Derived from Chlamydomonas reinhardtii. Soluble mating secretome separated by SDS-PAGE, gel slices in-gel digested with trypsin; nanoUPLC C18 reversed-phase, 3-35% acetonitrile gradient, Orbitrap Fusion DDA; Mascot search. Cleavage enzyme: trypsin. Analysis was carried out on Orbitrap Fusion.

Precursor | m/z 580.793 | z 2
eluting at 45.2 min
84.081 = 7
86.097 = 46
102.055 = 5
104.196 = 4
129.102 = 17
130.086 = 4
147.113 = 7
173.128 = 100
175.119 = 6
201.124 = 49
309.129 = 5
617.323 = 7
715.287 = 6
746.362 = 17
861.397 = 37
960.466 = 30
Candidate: SLVDEQENVK 99%
Monoisotopic mass: 1159.5721 Da
Peaks accounted for:
immonium K-NH3 84.081
immonium L/I 86.097
immonium E 102.055
y1-H2O 129.102
y1-NH3 130.086
y1 147.113
a2 173.128
b2 201.124
y5 617.323
y6 746.362
y7 861.397
y8 960.466